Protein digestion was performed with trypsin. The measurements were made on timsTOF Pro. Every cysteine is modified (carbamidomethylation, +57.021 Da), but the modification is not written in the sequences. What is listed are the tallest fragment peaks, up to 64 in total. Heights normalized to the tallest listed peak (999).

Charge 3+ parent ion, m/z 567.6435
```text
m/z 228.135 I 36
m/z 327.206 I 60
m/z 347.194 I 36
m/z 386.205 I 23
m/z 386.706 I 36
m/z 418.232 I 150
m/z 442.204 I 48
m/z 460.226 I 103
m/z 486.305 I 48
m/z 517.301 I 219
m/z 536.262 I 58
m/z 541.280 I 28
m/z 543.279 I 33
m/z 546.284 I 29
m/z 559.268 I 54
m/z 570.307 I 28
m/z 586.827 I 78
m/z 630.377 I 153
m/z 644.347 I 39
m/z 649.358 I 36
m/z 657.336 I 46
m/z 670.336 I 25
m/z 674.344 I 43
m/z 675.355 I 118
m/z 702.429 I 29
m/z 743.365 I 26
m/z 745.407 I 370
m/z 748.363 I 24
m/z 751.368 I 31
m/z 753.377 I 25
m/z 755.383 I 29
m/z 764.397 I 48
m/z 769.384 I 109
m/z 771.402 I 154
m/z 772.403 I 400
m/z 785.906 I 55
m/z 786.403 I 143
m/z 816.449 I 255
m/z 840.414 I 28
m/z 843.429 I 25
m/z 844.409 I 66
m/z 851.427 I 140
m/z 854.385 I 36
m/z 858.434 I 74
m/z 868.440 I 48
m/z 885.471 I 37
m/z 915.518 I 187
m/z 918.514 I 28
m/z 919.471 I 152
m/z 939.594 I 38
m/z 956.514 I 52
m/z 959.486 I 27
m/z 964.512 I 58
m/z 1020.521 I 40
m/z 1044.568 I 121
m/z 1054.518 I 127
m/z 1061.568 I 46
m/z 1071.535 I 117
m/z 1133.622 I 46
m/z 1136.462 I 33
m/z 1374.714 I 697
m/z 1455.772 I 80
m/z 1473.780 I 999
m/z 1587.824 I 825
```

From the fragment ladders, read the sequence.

Precursor m/z 567.6435, charge 3+, neutral mass 1699.909 Da.

Stepping through the y ions from the C-terminus, beginning from water plus a proton (19.018):
y? 347.194: +328.176 = an open gap
y? 418.232: +71.038 = A
y? 517.301: +99.069 = V
y? 630.377: +113.076 = L/I
y? 745.407: +115.030 = D
y? 816.449: +71.042 = A
y? 915.518: +99.069 = V
y? 1044.568: +129.050 = E
y? 1374.714: +330.146 = an open gap
y? 1473.780: +99.066 = V
y? 1587.824: +114.044 = N
What is left from the last y ion to MH+: 113.09 = L/I

Stepping through the b ions from the N-terminus, beginning from a proton (1.007):
b2 228.135: +227.128 = tentatively A + R, or L/I + N, or Q + V, order unknown
b3 327.206: +99.071 = V
b? 786.403: +459.197 = an open gap
b? 885.471: +99.068 = V
b? 956.514: +71.043 = A
b? 1071.535: +115.021 = D

Sequence with mass gaps: LNV<gap 330.146>EVADLVA<gap 328.176>. L is written for L/I.

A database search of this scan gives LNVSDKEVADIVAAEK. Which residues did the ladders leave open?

SDK accounts for the 330.146 gap (calc. 330.154).
AEK accounts for the 328.176 gap (calc. 328.175).
Whole peptide: calculated 1699.899 Da, measured 1699.909.

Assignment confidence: 0.99
Assigned peaks: 228.135 b2, 327.206 b3, 347.194 y3, 418.232 y4, 517.301 y5, 586.827 y11++, 630.377 y6, 644.347 y12++, 745.407 y7, 769.384 b7-NH3, 785.906 y15-NH3++, 786.403 b7, 816.449 y8, 868.440 b8-NH3, 885.471 b8, 915.518 y9, 956.514 b9, 1044.568 y10, 1054.518 b10-NH3, 1071.535 b10, 1374.714 y13, 1455.772 y14-H2O, 1473.780 y14, 1587.824 y15